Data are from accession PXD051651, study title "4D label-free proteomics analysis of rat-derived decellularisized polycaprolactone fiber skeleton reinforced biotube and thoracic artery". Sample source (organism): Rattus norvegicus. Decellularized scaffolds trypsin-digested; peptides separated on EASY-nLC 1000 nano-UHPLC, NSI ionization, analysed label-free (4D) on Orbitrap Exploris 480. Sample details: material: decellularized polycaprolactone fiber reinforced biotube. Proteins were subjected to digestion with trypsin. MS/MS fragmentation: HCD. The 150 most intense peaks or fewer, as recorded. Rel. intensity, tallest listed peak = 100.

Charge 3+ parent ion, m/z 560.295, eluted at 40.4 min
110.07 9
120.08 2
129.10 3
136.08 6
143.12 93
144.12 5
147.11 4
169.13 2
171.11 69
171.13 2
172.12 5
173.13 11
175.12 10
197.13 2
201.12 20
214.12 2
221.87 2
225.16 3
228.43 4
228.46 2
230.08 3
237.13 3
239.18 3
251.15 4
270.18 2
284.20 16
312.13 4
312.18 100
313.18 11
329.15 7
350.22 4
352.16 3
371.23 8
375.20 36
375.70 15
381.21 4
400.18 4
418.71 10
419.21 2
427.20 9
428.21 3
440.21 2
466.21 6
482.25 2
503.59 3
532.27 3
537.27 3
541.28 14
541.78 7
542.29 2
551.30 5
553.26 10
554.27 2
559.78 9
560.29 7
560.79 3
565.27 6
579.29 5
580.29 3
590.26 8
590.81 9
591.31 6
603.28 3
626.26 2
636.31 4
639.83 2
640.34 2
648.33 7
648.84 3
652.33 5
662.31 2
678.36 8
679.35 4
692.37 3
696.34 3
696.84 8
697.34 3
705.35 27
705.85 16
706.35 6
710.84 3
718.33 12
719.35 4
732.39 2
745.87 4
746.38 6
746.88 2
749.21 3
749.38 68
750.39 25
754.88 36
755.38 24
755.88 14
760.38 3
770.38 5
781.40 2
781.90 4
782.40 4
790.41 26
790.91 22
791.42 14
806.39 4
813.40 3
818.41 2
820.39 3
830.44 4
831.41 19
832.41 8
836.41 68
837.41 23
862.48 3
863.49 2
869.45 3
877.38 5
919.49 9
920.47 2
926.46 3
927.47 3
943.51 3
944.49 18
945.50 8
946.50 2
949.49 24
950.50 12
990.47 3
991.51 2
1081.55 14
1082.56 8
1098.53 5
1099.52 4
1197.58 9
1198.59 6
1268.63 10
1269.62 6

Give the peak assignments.
312.18 (y2); 143.12 (a2); 171.11 (b2); 754.88 (y12^2+); 705.35 (y11^2+); 790.41 (y13^2+); 755.38 (y12^2+ M+1); 790.91 (y13^2+ M+1); 831.41 (y6); 944.49 (y7); 705.85 (y11^2+ M+1); 755.88 (y12^2+ M+2); 541.28 (y8^2+); 1081.55 (y8); 718.33 (y5); 313.18 (y2 M+1); 175.12 (y1); 110.07 (immonium H); 590.81 (y9^2+); 427.20 (y3); 832.41 (y6 M+1); 1082.56 (y8 M+1); 696.84 (y11-17^2+); 945.50 (y7 M+1); 541.78 (y8^2+ M+1); 329.15 (internal VND); 648.33 (y10^2+); 746.38 (y12-17^2+); 706.35 (y11^2+ M+2); 136.08 (immonium Y); 466.21 (internal NDVH); 172.12 (b2 M+1); 144.12 (a2 M+1); 745.87 (y12-18^2+); 350.22 (internal VHL); 251.15 (internal HL); 230.08 (internal ND); 697.34 (y11-17^2+ M+1); 352.16 (internal DVH); 237.13 (internal VH); 428.21 (internal VNDV); 503.59 (y12^3+); 542.29 (y8^2+ M+2); 214.12 (internal VN); 946.50 (y7 M+2); 746.88 (y12-17^2+ M+1); 781.40 (y13-18^2+); 270.18 (b3)

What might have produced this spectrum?
VAVNDVHLLQYN[Deamidated]HR [99%]